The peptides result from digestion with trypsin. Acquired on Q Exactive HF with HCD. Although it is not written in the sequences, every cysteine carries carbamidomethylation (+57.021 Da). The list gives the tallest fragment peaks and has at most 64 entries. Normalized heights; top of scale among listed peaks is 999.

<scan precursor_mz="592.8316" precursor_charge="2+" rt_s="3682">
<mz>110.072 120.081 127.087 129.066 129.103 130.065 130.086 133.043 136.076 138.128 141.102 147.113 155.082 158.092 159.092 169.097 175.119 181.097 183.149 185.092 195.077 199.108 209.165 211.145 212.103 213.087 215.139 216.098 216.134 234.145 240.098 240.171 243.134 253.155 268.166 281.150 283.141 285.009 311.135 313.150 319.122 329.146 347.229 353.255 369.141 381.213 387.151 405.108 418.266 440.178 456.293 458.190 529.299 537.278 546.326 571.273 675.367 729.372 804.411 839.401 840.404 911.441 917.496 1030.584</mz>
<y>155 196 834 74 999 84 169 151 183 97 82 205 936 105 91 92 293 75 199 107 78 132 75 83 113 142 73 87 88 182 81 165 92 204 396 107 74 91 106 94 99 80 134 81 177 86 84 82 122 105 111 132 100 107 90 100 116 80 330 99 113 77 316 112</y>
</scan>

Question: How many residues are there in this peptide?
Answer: 11 amino acid residues.

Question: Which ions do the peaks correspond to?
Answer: 129.103: y1-H2O+; 155.082: b2+; 127.087: a2+; 268.166: b3+; 804.411: y7+; 917.496: y8+; 147.113: y1+; 183.149: internal PL-CO; 234.145: y2+; 369.141: internal EEQ-H2O; 130.086: y1-NH3+; 240.171: a3+; 347.229: y3+; 458.190: internal EEQA; 418.266: y4+; 675.367: y6+; 1030.584: y9+; 311.135: internal EQA-H2O; 529.299: y5-NH3+; 243.134: internal LE; 546.326: y5+; 216.134: y2-H2O+; 387.151: internal EEQ; 211.145: internal PL; 329.146: internal EQA; 215.139: internal LE-CO

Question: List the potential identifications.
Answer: GPLLEEQALSK [almost certain, 99%]

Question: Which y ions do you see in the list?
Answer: y1, y2, y3, y4, y5, y6, y7, y8 and y9.

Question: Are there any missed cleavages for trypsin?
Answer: Zero.